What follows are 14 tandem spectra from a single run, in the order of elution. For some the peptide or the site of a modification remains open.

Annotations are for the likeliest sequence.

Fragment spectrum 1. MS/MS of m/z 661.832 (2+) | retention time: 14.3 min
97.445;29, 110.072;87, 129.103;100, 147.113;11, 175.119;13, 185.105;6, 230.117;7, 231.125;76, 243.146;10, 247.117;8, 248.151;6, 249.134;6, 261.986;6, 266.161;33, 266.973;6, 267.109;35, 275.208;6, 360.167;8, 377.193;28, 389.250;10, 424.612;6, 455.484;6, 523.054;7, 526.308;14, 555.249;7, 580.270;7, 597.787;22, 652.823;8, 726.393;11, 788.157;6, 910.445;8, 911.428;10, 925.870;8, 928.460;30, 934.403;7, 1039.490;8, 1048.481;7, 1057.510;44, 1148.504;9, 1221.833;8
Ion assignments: y1 +K 147.113; y2 +K 275.208; y3 +N 389.250; y4 +H 526.308; y6 +EA 726.393; y7 +W[Oxidation] 928.460; y8 +E 1057.510; y9++ +H 597.787; b2 +KH 266.161; b7 934.403; y1-H2O 129.103; y7-H2O 910.445; y7-NH3 911.428; y8-H2O 1039.490; b2-H2O 248.151; b2-NH3 249.134; b3-H2O 377.193; b9-NH3++ 580.270; precursor-H2O++ 652.823; int. NK 243.146; int. HE 267.109; imm(H) 110.072
Assignment: KHEW[Oxidation]EAHNKK
Match probability: 90%
Calculated monoisotopic mass: 1321.6527 Da

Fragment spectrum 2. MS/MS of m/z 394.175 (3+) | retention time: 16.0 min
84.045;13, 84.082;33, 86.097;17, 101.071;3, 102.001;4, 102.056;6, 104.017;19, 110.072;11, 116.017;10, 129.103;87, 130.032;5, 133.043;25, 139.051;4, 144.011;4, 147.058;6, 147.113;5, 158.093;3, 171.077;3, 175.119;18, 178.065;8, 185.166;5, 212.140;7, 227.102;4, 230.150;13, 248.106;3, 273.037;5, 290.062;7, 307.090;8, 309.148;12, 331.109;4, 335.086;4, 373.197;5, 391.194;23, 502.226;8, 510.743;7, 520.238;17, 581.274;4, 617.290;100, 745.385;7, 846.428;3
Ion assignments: y1 +R 175.119; y3 +SE 391.194; y4 +E 520.238; y5 +P 617.290; y5++ 309.148; y6 +K 745.385; y6++ 373.197; y7 +T 846.428; y8++ +C[Propionamide] 510.743; b2 +C[Carbamidomethyl]C[Propionamide] 335.086; y1-NH3 158.093; y4-H2O 502.226; a1 133.043; a2 307.090; int. TK-H2O 212.140; int. PE 227.102; int. TK 230.150; imm(E-H2O) 84.045; imm(K-NH3) 84.082; imm(E) 102.056
Assignment: C[Carbamidomethyl]C[Propionamide]TKPESER
Match probability: 90%
Calculated monoisotopic mass: 1179.5012 Da

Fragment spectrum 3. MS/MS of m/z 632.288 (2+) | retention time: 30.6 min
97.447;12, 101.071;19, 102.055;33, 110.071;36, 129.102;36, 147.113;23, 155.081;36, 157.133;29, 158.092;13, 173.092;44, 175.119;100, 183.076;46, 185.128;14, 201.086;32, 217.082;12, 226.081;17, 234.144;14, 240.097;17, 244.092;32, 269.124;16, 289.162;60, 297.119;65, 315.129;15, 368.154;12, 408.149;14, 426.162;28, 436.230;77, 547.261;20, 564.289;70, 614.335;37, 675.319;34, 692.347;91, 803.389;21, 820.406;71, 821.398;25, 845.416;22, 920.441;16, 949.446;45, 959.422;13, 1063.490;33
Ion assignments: y1 +R 175.119; y2 +N 289.162; y3 +F 436.230; y4 +Q 564.289; y5 +Q 692.347; y6 +Q 820.406; y7 +Q[Deamidated] 949.446; y8 +N 1063.490; b2 +EA 201.086; b3 +N 315.129; y1-NH3 158.092; y4-NH3 547.261; y5-NH3 675.319; b2-H2O 183.076; b3-H2O 297.119; b4-H2O 426.162; a1 102.055; a2 173.092; int. NQ[Deamidated] 244.092; imm(Q) 101.071
Assignment: EANQ[Deamidated]QQQFNR
Match probability: 98%
Calculated monoisotopic mass: 1262.5640 Da

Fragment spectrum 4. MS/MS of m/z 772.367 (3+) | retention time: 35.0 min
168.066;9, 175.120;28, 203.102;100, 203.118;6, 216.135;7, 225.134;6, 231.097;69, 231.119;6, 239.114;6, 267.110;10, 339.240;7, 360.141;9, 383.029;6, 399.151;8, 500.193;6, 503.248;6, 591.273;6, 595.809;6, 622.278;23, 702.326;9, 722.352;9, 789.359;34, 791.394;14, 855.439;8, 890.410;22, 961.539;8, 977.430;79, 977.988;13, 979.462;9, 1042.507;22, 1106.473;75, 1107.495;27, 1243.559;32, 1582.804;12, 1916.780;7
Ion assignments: y1 +R 175.120; y5 702.326; y6 +S 789.359; y7 +T 890.410; y8 +S 977.430; y9 +E 1106.473; y10 +H 1243.559; y10++ 622.278; y13++ +PLK 791.394; y14++ +K 855.439; y17++ +GTS 977.988; y18++ +E 1042.507; b2 +TE 231.097; b3 +E 360.141; b4-H2O 399.151; b5-H2O 500.193; b11-H2O++ 595.809; a2 203.102; int. SK 216.135; int. HE-CO 239.114; int. HE 267.110; int. KPL 339.240
Assignment: TEEGTSKPLKHESTSSYNYR isolated at M+1
Match probability: 99%
Calculated monoisotopic mass: 2313.0873 Da

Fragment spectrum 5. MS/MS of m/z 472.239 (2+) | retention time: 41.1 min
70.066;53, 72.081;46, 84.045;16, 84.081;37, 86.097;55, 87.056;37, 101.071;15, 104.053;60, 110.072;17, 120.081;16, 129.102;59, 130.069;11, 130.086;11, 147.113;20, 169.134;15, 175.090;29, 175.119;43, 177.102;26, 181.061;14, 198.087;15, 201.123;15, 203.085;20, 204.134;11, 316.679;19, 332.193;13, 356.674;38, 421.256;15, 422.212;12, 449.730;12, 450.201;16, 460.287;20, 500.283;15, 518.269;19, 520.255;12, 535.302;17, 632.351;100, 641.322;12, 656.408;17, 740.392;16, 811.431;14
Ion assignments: y1 +K 147.113; y5 641.322; y6 +V 740.392; y7 +A 811.431; b2 +MA 203.085; y1-H2O 129.102; y1-NH3 130.086; a2 175.090; imm(V) 72.081; imm(E-H2O) 84.045; imm(K-NH3) 84.081; imm(L/I) 86.097; imm(M) 104.053; imm(H) 110.072
Assignment: MAVEDHLK isolated at M+1
Match probability: 80%

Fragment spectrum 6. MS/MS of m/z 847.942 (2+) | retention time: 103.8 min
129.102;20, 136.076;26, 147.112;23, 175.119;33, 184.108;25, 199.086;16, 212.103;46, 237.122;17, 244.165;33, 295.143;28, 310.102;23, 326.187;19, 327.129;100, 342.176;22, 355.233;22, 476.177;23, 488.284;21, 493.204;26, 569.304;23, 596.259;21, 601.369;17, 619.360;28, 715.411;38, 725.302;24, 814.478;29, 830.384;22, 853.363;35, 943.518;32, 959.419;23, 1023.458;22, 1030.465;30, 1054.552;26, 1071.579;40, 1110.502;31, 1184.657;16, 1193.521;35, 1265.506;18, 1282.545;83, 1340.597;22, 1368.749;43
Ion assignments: y1 +K 147.112; y4 +NNI 488.284; y5 +L 601.369; y6 +N 715.411; y7 +V 814.478; y8 +E 943.518; y9 +Q 1071.579; y10 +L 1184.657; y12 +PS 1368.749; b2 +[Delta:H(2)C(2)]-AN 212.103; b3 +D 327.129; y1-H2O 129.102; y9-NH3 1054.552; b3-NH3 310.102; b5-H2O 493.204; a2 184.108; int. NLN 342.176
Assignment: [Delta:H(2)C(2)]-ANDPSLQEVNLNNIK
Match probability: 80%

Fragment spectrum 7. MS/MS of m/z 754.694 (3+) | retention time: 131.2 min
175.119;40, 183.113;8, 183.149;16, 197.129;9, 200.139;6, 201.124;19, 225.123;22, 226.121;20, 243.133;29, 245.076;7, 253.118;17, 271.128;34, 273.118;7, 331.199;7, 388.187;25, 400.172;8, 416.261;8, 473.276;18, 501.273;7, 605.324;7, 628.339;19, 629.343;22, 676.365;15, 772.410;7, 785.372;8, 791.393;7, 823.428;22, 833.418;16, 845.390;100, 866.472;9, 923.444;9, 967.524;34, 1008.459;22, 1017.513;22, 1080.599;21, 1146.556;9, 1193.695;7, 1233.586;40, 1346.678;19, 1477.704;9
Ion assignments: y1 +R 175.119; y5 605.324; y6 +A 676.365; y7 +F 823.428; y9 +GH 1017.513; y10 +E 1146.556; y11 +S 1233.586; y12 +I 1346.678; y13 +M 1477.704; b2 +[Acetyl]-LD 271.128; b3 +E 400.172; b7 785.372; y4-NH3 501.273; y17-NH3++ 923.444; b2-H2O 253.118; a2 243.133; int. IS-H2O 183.113; int. IS 201.124; int. DE 245.076; int. TGN 273.118
Assignment: [Acetyl]-LDETGNLMISEGHFASETIR
Match probability: 85%
Calculated monoisotopic mass: 2261.0634 Da

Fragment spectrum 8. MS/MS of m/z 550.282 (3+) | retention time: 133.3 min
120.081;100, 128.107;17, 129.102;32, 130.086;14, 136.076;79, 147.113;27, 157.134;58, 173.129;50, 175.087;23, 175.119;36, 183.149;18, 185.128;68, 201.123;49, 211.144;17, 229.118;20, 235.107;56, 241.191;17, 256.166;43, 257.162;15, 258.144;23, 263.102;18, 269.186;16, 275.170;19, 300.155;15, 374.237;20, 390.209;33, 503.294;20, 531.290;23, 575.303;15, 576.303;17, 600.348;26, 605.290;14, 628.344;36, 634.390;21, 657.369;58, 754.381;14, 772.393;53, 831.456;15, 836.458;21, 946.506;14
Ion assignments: y1 +R 175.119; y3 +SQ 390.209; y4 +I 503.294; y5 +P 600.348; y6 +G 657.369; y7 +D 772.393; y7-H2O 754.381; imm(F) 120.081
Assignment: GSGFSLDVIDGPISQR isolated at M+1
Match probability: 90%
Calculated monoisotopic mass: 1646.8264 Da

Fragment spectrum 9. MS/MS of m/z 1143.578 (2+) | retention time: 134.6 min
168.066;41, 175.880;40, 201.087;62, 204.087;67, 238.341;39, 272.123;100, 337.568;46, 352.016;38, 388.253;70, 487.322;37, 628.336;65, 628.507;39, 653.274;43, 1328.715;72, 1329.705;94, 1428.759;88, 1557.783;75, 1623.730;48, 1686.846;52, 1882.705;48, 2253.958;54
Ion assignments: y3 +LQK 388.253; y4 +V 487.322; y12 1329.705; y13 +V 1428.759; y14 +E 1557.783; y15 +E 1686.846; b2 +EA 201.087; b3 +A 272.123
Assignment: EAALTNEEVGADLEQ[Deamidated]VEVLQK
Match probability: 70%
Could also be: EAALTNEEVGADLEQVEVLQK isolated at M+1, probability 10%
A deamidated peptide is hard to tell from a heavier isotope of the unmodified one.

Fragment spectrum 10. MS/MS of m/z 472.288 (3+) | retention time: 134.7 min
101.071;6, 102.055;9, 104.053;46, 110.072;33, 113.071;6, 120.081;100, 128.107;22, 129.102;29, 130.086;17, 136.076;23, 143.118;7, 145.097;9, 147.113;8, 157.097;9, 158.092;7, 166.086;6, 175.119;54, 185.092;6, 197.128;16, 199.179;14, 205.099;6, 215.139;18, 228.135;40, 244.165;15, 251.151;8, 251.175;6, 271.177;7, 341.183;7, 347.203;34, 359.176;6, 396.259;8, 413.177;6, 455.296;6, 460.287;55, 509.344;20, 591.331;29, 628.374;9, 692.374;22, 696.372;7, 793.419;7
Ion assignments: y1 +R 175.119; y3 +AT 347.203; y4 +L 460.287; y5 +M 591.331; y6 +T 692.374; y7 +T 793.419; b4 396.259; b5 +I 509.344; y1-NH3 158.092; b2-NH3 251.175; imm(M) 104.053
Assignment: [Delta:H(2)C(2)]-LKGAILTTMLATR
Match probability: 85%
Calculated monoisotopic mass: 1413.8378 Da

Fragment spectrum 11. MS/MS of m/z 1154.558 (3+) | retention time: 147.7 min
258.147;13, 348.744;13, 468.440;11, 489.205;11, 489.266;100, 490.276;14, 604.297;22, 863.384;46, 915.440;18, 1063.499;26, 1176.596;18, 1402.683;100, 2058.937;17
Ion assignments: y5 489.266; y6 +D 604.297; y8 +C[Carbamidomethyl]V 863.384; y10 +SL 1063.499; y11 +L 1176.596; y13 +PE 1402.683; b3 +VAS 258.147
Assignment: VASFC[Carbamidomethyl]TLTDLQHGQELEGAPELSLC[Carbamidomethyl]VDPTSGK isolated at M+2
Match probability: 55%

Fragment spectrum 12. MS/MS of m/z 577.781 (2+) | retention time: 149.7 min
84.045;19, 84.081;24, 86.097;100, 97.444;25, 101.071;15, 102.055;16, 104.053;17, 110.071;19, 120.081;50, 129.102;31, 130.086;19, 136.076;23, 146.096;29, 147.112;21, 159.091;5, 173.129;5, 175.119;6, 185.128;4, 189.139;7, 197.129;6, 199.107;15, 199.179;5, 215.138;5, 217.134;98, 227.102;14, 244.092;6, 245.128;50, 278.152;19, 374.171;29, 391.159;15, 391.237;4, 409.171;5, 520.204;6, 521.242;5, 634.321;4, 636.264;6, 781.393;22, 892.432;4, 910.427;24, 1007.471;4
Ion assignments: y1 +K 147.112; y2 +M 278.152; y3 +I 391.237; y5 +DQ 634.321; y6 +F 781.393; y7 +E 910.427; b2 +[Delta:H(2)C(2)]-FA 245.128; b3 +E 374.171; b4 +F 521.242; b5 +D 636.264; y1-H2O 129.102; y1-NH3 130.086; y7-H2O 892.432; a1 146.096; a2 217.134; int. DQ 244.092; int. FDQ 391.159; int. EFDQ 520.204; imm(E-H2O) 84.045; imm(K-NH3) 84.081; imm(L/I) 86.097; imm(Q) 101.071; imm(E) 102.055; imm(M) 104.053; imm(F) 120.081
Assignment: [Delta:H(2)C(2)]-FAEFDQIMK
Match probability: 75%

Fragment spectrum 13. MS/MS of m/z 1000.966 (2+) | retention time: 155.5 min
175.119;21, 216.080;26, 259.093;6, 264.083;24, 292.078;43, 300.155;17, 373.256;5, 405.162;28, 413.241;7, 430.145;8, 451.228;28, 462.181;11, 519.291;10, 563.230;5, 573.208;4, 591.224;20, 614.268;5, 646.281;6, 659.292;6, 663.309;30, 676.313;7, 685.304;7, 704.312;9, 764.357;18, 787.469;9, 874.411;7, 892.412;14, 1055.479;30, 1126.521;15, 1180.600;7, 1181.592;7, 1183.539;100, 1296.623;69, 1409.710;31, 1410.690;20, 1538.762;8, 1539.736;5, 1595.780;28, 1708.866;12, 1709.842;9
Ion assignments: y1 +R 175.119; y3 +FE 451.228; y5 +PD 663.309; y6 +T 764.357; y7 +Q 892.412; y8 +Y 1055.479; y9 +A 1126.521; y10 +G 1183.539; y11 +L 1296.623; y12 +I 1409.710; y13 +E 1538.762; y14 +G 1595.780; y15 +L 1708.866; b2 +C[Carbamidomethyl]M 292.078; b3 +L 405.162; b4 +G 462.181; b5 +E 591.224; b6 +I 704.312; b8 +LG 874.411; y5-NH3 646.281; b5-H2O 573.208; a2 264.083; a5 563.230; a6 676.313; int. LGE 300.155; int. LGEI 413.241
Assignment: C[Carbamidomethyl]MLGEILGAYQTPDFER isolated at M+1
Match probability: 99%
Calculated monoisotopic mass: 1998.9179 Da

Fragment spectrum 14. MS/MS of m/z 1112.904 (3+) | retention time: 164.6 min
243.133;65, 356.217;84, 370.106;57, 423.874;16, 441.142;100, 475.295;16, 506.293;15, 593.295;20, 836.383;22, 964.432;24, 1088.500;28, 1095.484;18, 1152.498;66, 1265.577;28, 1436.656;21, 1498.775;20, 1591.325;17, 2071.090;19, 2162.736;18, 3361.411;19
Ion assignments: y5 593.295; y8 +GAD 836.383; y10 +GA 964.432; y11 +M 1095.484; y12 +G 1152.498; y13 +I 1265.577; b2 +LE 243.133; b3 +L 356.217; y12-CH4SO 1088.500
Assignment: LELFPVELEKDSEGLGISIIGMGAGADM[Oxidation]GLEK isolated at M+2
Match probability: 90%
Calculated monoisotopic mass: 3333.6724 Da

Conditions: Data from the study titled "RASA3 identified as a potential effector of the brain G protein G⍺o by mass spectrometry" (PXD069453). Taxon: Mus musculus. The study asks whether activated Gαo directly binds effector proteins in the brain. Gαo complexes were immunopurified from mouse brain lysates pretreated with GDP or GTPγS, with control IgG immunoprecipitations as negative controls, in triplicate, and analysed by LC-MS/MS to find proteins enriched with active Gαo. Whole brain lysate pretreated with GDP or GTPγS; anti-Gαo or control IgG crosslinked-bead IP; short SDS-PAGE gel plug, in-gel trypsin digestion; nanoACQUITY UPLC C18, Q Exactive Plus DDA HCD. Sample conditions: material: whole brain lysate immunoprecipitate; treatment: anti-Gαo IP, GTPγS; dose: 100 µM nucleotide; extract: gel plug in-gel tryptic digest. The protease used was trypsin. Setup: Q Exactive Plus, HCD.